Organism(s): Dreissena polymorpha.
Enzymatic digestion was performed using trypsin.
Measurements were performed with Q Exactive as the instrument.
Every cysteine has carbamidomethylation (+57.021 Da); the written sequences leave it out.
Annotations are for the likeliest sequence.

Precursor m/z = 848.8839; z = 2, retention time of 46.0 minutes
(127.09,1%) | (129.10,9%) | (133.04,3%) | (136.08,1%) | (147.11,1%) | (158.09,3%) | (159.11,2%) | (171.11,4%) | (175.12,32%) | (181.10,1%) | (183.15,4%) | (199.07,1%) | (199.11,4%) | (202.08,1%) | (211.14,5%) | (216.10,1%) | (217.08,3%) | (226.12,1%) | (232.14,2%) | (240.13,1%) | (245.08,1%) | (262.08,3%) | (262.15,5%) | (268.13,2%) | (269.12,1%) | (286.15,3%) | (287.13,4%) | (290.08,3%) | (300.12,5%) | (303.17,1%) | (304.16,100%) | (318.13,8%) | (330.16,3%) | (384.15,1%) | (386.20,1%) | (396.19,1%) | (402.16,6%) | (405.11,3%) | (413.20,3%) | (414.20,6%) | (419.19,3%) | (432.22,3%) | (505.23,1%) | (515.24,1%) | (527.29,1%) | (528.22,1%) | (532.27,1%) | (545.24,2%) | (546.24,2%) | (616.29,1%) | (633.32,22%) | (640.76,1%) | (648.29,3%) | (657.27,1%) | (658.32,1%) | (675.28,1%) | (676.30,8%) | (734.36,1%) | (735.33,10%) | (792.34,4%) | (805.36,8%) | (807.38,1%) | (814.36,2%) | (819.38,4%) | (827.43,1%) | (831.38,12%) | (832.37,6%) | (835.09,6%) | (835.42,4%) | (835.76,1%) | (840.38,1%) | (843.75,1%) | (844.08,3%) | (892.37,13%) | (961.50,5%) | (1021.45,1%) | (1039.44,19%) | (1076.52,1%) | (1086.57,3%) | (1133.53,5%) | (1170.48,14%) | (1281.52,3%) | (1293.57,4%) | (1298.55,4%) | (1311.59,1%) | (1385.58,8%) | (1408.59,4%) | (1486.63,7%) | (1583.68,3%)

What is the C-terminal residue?
Arginine, symbol R.

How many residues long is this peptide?
16 residues in total.

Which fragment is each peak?
y1 +R	175.12
y2 +S	262.15
y5 +GGE	505.23
y7 +GN	676.30
y9 +SE	892.37
y10 +F	1039.44
y11 +M	1170.48
y12 +Q	1298.55
y13 +S	1385.58
y14 +T	1486.63
y15 +P	1583.68
y15++	792.34
b2 +IP	211.14
b5 +TSQ	527.29
b6 +M	658.32
y1-NH3	158.09
y12-NH3	1281.52
y12-H2O++	640.76
a2	183.15
precursor-NH3++	840.38
PTSQ internal	414.20
PTSQM internal	545.24

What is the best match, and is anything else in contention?
1. IPTSQMFSEGNGGESR (confident)
Likely co-fragmented peptide: CEDCGDLLSSEAEGR/2 at m/z 849.34, with y2 232.14, b2 290.08, b3 405.11, y4 432.22, y6 648.29, y7 735.33, y9 961.50, y10 1076.52, y12 1293.57, y13 1408.59